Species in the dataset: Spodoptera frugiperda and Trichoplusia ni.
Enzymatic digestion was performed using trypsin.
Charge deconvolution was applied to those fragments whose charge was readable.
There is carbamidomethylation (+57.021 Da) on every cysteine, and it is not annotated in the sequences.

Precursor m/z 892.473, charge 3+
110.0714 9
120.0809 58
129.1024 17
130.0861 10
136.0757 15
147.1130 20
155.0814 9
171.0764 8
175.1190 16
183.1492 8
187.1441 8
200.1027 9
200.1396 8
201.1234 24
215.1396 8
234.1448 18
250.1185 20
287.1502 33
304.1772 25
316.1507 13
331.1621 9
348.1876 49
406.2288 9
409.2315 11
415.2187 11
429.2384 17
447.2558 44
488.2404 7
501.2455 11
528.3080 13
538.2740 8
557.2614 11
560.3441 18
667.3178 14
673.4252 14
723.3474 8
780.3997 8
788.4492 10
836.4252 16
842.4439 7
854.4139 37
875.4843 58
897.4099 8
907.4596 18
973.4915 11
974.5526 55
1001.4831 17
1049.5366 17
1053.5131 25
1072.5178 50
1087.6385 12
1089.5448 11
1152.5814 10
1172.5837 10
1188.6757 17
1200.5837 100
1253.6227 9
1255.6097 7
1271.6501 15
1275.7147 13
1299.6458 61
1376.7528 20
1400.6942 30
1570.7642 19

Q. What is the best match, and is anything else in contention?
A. FRPGPPSDFAQVTSTLVSDIIVNSK
Est. probability: 0.99

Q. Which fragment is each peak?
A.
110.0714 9 none
120.0809 58 immonium F
129.1024 17 y1-H2O+
130.0861 10 y1-NH3+
136.0757 15 none
147.1130 20 y1+
155.0814 9 internal PG
171.0764 8 none
175.1190 16 none
183.1492 8 none
187.1441 8 internal TL-CO
200.1027 9 internal AQ
200.1396 8 none
201.1234 24 internal VT
215.1396 8 internal TL
234.1448 18 y2+
250.1185 20 none
287.1502 33 b2-NH3+
304.1772 25 b2+
316.1507 13 internal SDI
331.1621 9 y3-NH3+
348.1876 49 y3+
406.2288 9 none
409.2315 11 none
415.2187 11 internal LVSD
429.2384 17 none
447.2558 44 y4+
488.2404 7 none
501.2455 11 b9++
528.3080 13 none
538.2740 8 b5-NH3+
557.2614 11 none
560.3441 18 y5+
667.3178 14 none
673.4252 14 y6+
723.3474 8 none
780.3997 8 none
788.4492 10 y7+
836.4252 16 none
842.4439 7 none
854.4139 37 b8+
875.4843 58 y8+
897.4099 8 none
907.4596 18 none
973.4915 11 a9+
974.5526 55 y9+
1001.4831 17 b9+
1049.5366 17 b20-H2O++
1053.5131 25 none
1072.5178 50 b10+
1087.6385 12 y10+
1089.5448 11 none
1152.5814 10 none
1172.5837 10 a11+
1188.6757 17 y11+
1200.5837 100 b11+
1253.6227 9 none
1255.6097 7 none
1271.6501 15 a12+
1275.7147 13 y12+
1299.6458 61 b12+
1376.7528 20 y13+
1400.6942 30 b13+
1570.7642 19 b15-H2O+

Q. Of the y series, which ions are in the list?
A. y1, y2, y3, y4, y5, y6, y7, y8, y9, y10, y11, y12 and y13.

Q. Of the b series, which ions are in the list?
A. b2, b8, b9, b10, b11, b12 and b13.